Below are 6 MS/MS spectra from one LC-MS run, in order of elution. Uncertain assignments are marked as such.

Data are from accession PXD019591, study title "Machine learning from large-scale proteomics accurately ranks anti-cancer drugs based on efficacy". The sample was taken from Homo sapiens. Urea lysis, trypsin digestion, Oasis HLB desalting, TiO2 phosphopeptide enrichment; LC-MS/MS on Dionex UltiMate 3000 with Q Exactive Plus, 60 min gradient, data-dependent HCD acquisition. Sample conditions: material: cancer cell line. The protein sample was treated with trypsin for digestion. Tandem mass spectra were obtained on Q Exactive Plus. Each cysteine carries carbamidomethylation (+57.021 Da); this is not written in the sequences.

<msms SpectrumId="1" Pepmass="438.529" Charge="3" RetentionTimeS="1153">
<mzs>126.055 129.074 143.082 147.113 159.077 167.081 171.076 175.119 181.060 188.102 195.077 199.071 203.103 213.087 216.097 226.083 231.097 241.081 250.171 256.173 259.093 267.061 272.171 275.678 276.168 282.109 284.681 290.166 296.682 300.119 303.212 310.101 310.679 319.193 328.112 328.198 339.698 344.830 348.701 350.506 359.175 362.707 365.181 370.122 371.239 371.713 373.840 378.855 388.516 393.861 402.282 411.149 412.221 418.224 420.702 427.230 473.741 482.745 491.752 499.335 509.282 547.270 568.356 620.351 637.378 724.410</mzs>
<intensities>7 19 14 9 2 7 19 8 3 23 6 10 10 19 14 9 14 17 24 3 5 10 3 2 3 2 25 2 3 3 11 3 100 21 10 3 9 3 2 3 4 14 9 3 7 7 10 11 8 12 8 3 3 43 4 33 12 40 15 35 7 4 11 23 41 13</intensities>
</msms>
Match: NTEESSS[Phospho]PVRK [95%]
Modified residues: phosphorylation on S7; Chemical formula: C49H85N16O24P; Calculated monoisotopic mass: 1312.5660 Da; Backbone bonds with an ion: 6 of 10; Precursor neutral mass: 1312.565 Da
Fragment ions: 147.11 (y(1)+); 303.21 (y(2)+); 402.28 (y(3)+); 499.34 (y(4)+); 250.17 (y(4)++); 420.70 (y(7)++); 216.10 (b(2)+); 568.36 (y(5)-H3PO4+); 284.68 (y(5)-H3PO4++); 328.20 (y(6)-H3PO4++); 371.71 (y(7)-H3PO4++); 199.07 (b(2)-NH3+); 328.11 (b(3)-NH3+); 188.10 (a(2)+)

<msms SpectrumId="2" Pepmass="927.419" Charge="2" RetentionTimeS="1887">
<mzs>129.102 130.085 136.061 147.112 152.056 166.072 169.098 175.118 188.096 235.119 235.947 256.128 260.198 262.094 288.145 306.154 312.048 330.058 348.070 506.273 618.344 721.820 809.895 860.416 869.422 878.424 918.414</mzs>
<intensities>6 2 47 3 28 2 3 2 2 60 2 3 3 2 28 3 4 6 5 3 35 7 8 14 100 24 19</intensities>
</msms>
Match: HPASLTSSGSSGS[Phospho]PSSSIK [50%] / HPASLTSSGSS[Phospho]GSPSSSIK [10%] / HPASLTSSGS[Phospho]SGSPSSSIK [10%] / HPASLTSS[Phospho]GSSGSPSSSIK [5%]
The site of the modification is ambiguous.
Precursor neutral mass: 1852.823 Da
Fragment ions (first sequence): 147.11 (y(1)+); 260.20 (y(2)+); 618.34 (y(6)+); 235.12 (b(2)+); 306.15 (b(3)+); 506.27 (b(5)+); 129.10 (y(1)-H2O+); 130.09 (y(1)-NH3+); 809.90 (y(18)-H3PO4++); 288.15 (b(3)-H2O+); 878.42 (precursor-H3PO4++); 918.41 (precursor-H2O++); 169.10 (int PA); 256.13 (int PAS)

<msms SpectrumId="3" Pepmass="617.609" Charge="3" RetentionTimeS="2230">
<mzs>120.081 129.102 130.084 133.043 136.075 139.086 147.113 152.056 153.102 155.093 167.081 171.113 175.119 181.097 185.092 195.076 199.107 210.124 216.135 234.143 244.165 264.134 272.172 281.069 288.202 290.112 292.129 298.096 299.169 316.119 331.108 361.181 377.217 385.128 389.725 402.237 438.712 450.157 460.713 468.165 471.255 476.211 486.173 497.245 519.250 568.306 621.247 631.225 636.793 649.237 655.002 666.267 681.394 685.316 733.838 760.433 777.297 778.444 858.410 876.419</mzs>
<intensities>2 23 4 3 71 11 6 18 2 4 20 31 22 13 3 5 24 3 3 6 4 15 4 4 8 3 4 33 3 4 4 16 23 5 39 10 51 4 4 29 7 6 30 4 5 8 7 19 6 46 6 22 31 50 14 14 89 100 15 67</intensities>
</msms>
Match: HCSTYQPTPPLS[Phospho]PASK [99%]
Modified residues: phosphorylation on S12; Chemical formula: C77H120N21O28PS; Calculated monoisotopic mass: 1849.8070 Da; Backbone bonds with an ion: 9 of 15; Precursor neutral mass: 1849.805 Da
Fragment ions: 147.11 (y(1)+); 234.14 (y(2)+); 402.24 (y(4)+); 876.42 (y(8)+); 438.71 (y(8)++); 733.84 (y(13)++); 298.10 (b(2)+); 385.13 (b(3)+); 486.17 (b(4)+); 649.24 (b(5)+); 777.30 (b(6)+); 129.10 (y(1)-H2O+); 130.08 (y(1)-NH3+); 216.14 (y(2)-H2O+); 471.26 (y(5)-H3PO4+); 681.39 (y(7)-H3PO4+); 778.44 (y(8)-H3PO4+); 858.41 (y(8)-H2O+); 389.73 (y(8)-H3PO4++); 468.17 (b(4)-H2O+); 631.23 (b(5)-H2O+); 316.12 (b(5)-H2O++); 621.25 (a(5)+); 171.11 (int PT-CO); 181.10 (int PT-H2O); 199.11 (int PT); 264.13 (int YQ-CO); 292.13 (int YQ); 133.04 (immonium C(cam)); 136.08 (immonium Y)

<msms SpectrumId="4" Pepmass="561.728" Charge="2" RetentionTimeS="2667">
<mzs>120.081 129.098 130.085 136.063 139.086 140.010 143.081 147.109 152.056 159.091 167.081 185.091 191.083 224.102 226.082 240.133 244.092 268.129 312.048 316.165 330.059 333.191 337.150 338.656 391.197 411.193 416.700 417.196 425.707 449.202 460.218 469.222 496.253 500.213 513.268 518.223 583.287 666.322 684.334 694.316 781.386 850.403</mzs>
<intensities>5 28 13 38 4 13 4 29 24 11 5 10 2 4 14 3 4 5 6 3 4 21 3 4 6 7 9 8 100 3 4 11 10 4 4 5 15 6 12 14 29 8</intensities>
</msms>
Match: SSS[Phospho]PTSYWK [98%]
Modified residues: phosphorylation on S3; Chemical formula: C47H68N11O19P; Calculated monoisotopic mass: 1121.4431 Da; Backbone bonds with an ion: 5 of 8; Precursor neutral mass: 1121.441 Da
Fragment ions: 333.19 (y(2)+); 496.25 (y(3)+); 583.29 (y(4)+); 684.33 (y(5)+); 781.39 (y(6)+); 391.20 (y(6)++); 130.09 (y(1)-NH3+); 316.17 (y(2)-NH3+); 666.32 (y(5)-H2O+); 850.40 (y(7)-H3PO4+); 425.71 (y(7)-H3PO4++); 469.22 (y(8)-H3PO4++); 244.09 (b(3)-H3PO4+); 449.20 (int PTSY); 159.09 (immonium W)

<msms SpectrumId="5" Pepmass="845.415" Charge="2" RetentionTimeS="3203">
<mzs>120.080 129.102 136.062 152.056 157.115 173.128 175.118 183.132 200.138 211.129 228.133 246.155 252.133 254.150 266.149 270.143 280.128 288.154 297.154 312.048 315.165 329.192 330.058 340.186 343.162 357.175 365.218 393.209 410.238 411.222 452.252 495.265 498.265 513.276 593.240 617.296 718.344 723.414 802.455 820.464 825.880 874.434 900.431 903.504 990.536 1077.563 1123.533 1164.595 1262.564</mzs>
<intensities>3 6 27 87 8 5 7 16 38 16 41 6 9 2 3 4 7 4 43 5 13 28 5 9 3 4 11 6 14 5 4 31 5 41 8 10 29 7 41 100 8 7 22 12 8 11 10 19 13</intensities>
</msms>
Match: NLSLSSST[Phospho]PPLPSPGR [70%] / NLSLSSSTPPLPS[Phospho]PGR [30%]
The site of the modification is ambiguous.
Precursor neutral mass: 1688.815 Da
Fragment ions (first sequence): 175.12 (y(1)+); 329.19 (y(3)+); 513.28 (y(5)+); 723.41 (y(7)+); 820.46 (y(8)+); 1262.56 (y(12)+); 228.13 (b(2)+); 315.17 (b(3)+); 495.27 (y(5)-H2O+); 802.46 (y(8)-H2O+); 903.50 (y(9)-H3PO4+); 452.25 (y(9)-H3PO4++); 990.54 (y(10)-H3PO4+); 1077.56 (y(11)-H3PO4+); 1164.60 (y(12)-H3PO4+); 297.15 (b(3)-H2O+); 410.24 (b(4)-H2O+); 411.22 (b(4)-NH3+); 200.14 (a(2)+); 270.14 (int SLS-H2O); 288.15 (int SLS)

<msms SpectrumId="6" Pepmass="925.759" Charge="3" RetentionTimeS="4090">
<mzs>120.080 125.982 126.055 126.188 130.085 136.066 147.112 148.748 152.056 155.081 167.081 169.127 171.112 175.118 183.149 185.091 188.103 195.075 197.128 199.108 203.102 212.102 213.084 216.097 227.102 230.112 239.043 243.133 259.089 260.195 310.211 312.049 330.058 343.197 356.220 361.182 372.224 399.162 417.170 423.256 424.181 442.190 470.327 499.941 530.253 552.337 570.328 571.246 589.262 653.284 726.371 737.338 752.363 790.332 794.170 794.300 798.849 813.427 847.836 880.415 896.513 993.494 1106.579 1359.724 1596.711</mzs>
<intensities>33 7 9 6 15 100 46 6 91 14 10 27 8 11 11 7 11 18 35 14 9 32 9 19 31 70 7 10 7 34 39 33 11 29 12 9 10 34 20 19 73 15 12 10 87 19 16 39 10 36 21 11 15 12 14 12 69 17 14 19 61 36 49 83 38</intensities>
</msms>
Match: NTSNIPVILEPETEES[Phospho]ENEFYIK [80%] / NTSNIPVILEPET[Phospho]EESENEFYIK [10%]
The site of the modification is ambiguous.
Precursor neutral mass: 2774.255 Da
Fragment ions (first sequence): 147.11 (y(1)+); 260.20 (y(2)+); 423.26 (y(3)+); 570.33 (y(4)+); 847.84 (y(13)++); 216.10 (b(2)+); 417.17 (b(4)+); 530.25 (b(5)+); 726.37 (b(7)+); 130.09 (y(1)-NH3+); 1596.71 (y(13)-H3PO4+); 798.85 (y(13)-H3PO4++); 399.16 (b(4)-H2O+); 188.10 (a(2)+); 310.21 (int IPV); 552.34 (int PVILE); 120.08 (immonium F)